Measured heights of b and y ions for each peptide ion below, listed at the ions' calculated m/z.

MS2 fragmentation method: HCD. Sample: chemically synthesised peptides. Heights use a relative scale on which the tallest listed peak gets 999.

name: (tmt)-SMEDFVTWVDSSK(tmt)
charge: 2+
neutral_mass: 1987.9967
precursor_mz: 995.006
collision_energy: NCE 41
masses: [317.202, 376.276, 448.243, 463.308, 550.340, 577.285, 665.367, 692.312, 764.435, 839.381, 938.449, 950.514, 1039.497, 1051.562, 1150.631, 1225.576, 1297.699, 1439.671]
heights: [280, 190, 140, 120, 400, 160, 150, 999, 90, 340, 170, 60, 80, 70, 20, 10, 10, 10]
ion: ["b1", "y1", "b2", "y2", "y3", "b3", "y4", "b4", "y5", "b5", "b6", "y6", "b7", "y7", "y8", "b8", "y9", "b10"]

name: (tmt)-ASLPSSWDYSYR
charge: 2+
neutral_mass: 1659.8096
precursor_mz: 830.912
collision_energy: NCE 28
masses: [175.119, 301.207, 388.239, 425.214, 501.323, 588.278, 598.376, 685.408, 772.440, 889.384, 1063.448, 1073.547, 1160.501, 1236.610, 1273.585, 1323.642, 1360.617, 1486.705]
heights: [230, 310, 370, 40, 759, 999, 40, 60, 80, 30, 30, 529, 470, 40, 50, 70, 100, 40]
ion: ["y1", "b1", "b2", "y3", "b3", "y4", "b4", "b5", "b6", "y6", "y8", "b8", "y9", "b9", "y10", "b10", "y11", "b11"]

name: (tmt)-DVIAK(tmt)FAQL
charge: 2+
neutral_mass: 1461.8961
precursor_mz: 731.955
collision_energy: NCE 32
masses: [260.160, 331.198, 345.197, 444.266, 478.266, 493.326, 557.350, 566.860, 602.379, 628.387, 666.408, 835.524, 906.561, 985.645, 1019.645, 1118.714, 1132.713]
heights: [50, 10, 430, 310, 10, 350, 240, 430, 719, 140, 999, 90, 170, 20, 110, 90, 20]
ion: ["y2", "y3", "b1", "b2", "y4", "b5 2+", "b3", "b6 2+", "b7 2+", "b4", "b8 2+", "y5", "y6", "b5", "y7", "y8", "b6"]

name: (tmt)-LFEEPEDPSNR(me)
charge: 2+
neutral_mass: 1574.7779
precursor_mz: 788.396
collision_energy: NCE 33
masses: [189.135, 343.254, 487.262, 490.323, 602.289, 619.365, 748.408, 828.385, 957.427, 974.503, 1086.470, 1089.530, 1233.538]
heights: [70, 150, 999, 70, 20, 90, 140, 60, 20, 20, 10, 190, 10]
ion: ["y1", "b1", "y4", "b2", "y5", "b3", "b4", "y7", "y8", "b6", "y9", "b7", "y10"]

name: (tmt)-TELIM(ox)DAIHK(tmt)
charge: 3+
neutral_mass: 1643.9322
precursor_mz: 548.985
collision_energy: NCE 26
masses: [257.171, 313.713, 349.232, 376.276, 406.745, 460.260, 480.263, 513.335, 536.805, 573.345, 626.419, 635.339, 686.429, 697.456, 812.483, 833.464, 948.491, 1019.528, 1132.612]
heights: [969, 210, 350, 390, 60, 40, 110, 999, 20, 160, 200, 180, 290, 30, 50, 20, 150, 190, 140]
ion: ["y2 2+", "y3 2+", "y4 2+", "y1", "y5 2+", "b2", "y6 2+", "y2", "y7 2+", "b3", "y3", "b9 2+", "b4", "y4", "y5", "b5", "b6", "b7", "b8"]

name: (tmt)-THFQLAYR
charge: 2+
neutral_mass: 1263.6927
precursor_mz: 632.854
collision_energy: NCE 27
masses: [175.119, 331.218, 372.206, 409.219, 428.748, 464.266, 467.748, 468.277, 545.798, 615.345, 650.362, 743.404, 797.430, 856.488, 927.525, 934.489, 1090.588]
heights: [999, 619, 260, 220, 320, 579, 210, 290, 140, 310, 270, 220, 340, 280, 410, 759, 509]
ion: ["y1", "b1", "b4 2+", "y3", "b5 2+", "b6 2+", "y7 2+", "b2", "b7 2+", "b3", "y5", "b4", "y6", "b5", "b6", "y7", "b7"]

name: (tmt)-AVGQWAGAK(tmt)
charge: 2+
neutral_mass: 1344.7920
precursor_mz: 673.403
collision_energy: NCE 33
masses: [301.207, 376.276, 400.276, 447.313, 457.297, 504.334, 575.371, 585.356, 761.451, 771.435, 842.472, 889.509, 899.494, 946.531, 970.531, 1045.599]
heights: [959, 629, 789, 230, 380, 979, 809, 809, 759, 440, 519, 260, 290, 999, 320, 559]
ion: ["b1", "y1", "b2", "y2", "b3", "y3", "y4", "b4", "y5", "b5", "b6", "y6", "b7", "y7", "b8", "y8"]

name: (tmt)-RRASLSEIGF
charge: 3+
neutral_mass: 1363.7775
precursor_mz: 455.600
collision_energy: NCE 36
masses: [166.086, 223.108, 271.690, 350.724, 386.271, 407.266, 450.782, 515.304, 571.846, 600.357, 1029.600]
heights: [470, 180, 10, 20, 20, 30, 120, 999, 60, 90, 20]
ion: ["y1", "y2", "b2 2+", "b4 2+", "b1", "b5 2+", "b6 2+", "b7 2+", "b8 2+", "b9 2+", "b7"]

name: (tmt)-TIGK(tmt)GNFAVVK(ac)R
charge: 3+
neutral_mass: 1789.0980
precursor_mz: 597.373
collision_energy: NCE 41
masses: [175.119, 331.218, 345.224, 429.794, 444.302, 458.305, 501.323, 515.326, 543.361, 588.861, 614.398, 624.379, 645.398, 673.909, 723.448, 730.451, 761.467, 808.500, 875.510, 932.531, 1247.751, 1346.820]
heights: [599, 350, 80, 60, 210, 50, 130, 350, 110, 519, 140, 999, 50, 669, 130, 220, 100, 150, 80, 170, 40, 30]
ion: ["y1", "b1", "y2", "b4 2+", "b2", "b5 2+", "b3", "b6 2+", "y4", "b7 2+", "y5", "b8 2+", "y9 2+", "y10 2+", "b10 2+", "y11 2+", "y6", "b11 2+", "y7", "y8", "b8", "b9"]

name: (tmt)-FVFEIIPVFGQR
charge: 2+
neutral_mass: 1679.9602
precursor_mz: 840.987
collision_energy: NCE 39
masses: [175.119, 303.178, 360.199, 377.239, 476.307, 507.267, 606.336, 623.375, 703.389, 752.418, 816.473, 865.502, 929.557, 978.586, 1058.599, 1174.707, 1205.668, 1304.736]
heights: [410, 40, 90, 999, 410, 70, 20, 140, 260, 450, 90, 280, 120, 150, 80, 10, 150, 80]
ion: ["y1", "y2", "y3", "b1", "b2", "y4", "y5", "b3", "y6", "b4", "y7", "b5", "y8", "b6", "y9", "b8", "y10", "y11"]

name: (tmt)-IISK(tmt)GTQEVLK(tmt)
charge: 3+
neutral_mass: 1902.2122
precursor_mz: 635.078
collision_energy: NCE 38
masses: [343.254, 376.276, 450.818, 456.338, 479.328, 489.360, 529.852, 543.370, 588.428, 593.882, 658.403, 680.932, 707.937, 717.471, 724.448, 764.479, 780.990, 845.529, 900.628, 946.577, 1003.599, 1186.756, 1315.799]
heights: [879, 999, 290, 420, 110, 639, 300, 150, 470, 310, 929, 180, 549, 260, 549, 250, 729, 200, 40, 70, 210, 30, 50]
ion: ["b1", "y1", "b4 2+", "b2", "b5 2+", "y2", "b6 2+", "b3", "y3", "b7 2+", "b8 2+", "y8 2+", "b9 2+", "y4", "y9 2+", "b10 2+", "y10 2+", "y5", "b4", "y6", "y7", "b7", "b8"]

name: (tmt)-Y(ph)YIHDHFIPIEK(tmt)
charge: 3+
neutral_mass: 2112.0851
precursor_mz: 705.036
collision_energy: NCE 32
masses: [358.231, 376.276, 443.707, 501.220, 505.318, 556.837, 569.750, 618.402, 636.263, 643.284, 682.880, 699.826, 715.455, 749.347, 828.539, 886.406, 975.608, 1001.433]
heights: [40, 90, 10, 70, 80, 30, 400, 40, 20, 500, 10, 320, 999, 40, 120, 40, 50, 100]
ion: ["y4 2+", "y1", "b4 2+", "b5 2+", "y2", "y7 2+", "b6 2+", "y3", "b2", "b7 2+", "y9 2+", "b8 2+", "y4", "b3", "y5", "b4", "y6", "b5"]

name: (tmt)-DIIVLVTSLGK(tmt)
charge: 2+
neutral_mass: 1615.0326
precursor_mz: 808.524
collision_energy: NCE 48
masses: [345.197, 376.276, 433.297, 458.281, 546.381, 571.365, 633.413, 670.434, 734.461, 783.518, 833.529, 882.586, 946.613, 1045.682]
heights: [999, 120, 170, 599, 70, 529, 70, 310, 80, 130, 30, 20, 30, 10]
ion: ["b1", "y1", "y2", "b2", "y3", "b3", "y4", "b4", "y5", "b5", "y6", "b6", "y7", "y8"]

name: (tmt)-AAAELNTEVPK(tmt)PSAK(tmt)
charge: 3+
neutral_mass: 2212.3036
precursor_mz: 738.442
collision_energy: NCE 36
masses: [301.207, 372.244, 376.276, 443.282, 447.313, 494.831, 534.345, 543.358, 572.324, 592.892, 631.398, 657.413, 685.408, 707.937, 764.959, 791.964, 799.451, 821.501, 884.006, 886.022, 900.499, 919.525, 921.540, 957.059, 1029.541, 1085.708, 1128.610, 1184.777, 1313.819, 1414.867]
heights: [170, 170, 220, 150, 70, 30, 60, 999, 430, 280, 829, 70, 300, 40, 60, 290, 240, 70, 20, 40, 140, 40, 60, 50, 779, 599, 360, 70, 20, 20]
ion: ["b1", "b2", "y1", "b3", "y2", "y5 2+", "y3", "y6 2+", "b4", "y7 2+", "y4", "y8 2+", "b5", "y9 2+", "y10 2+", "b11 2+", "b6", "y11 2+", "b13 2+", "y12 2+", "b7", "b14 2+", "y13 2+", "y14 2+", "b8", "y6", "b9", "y7", "y8", "y9"]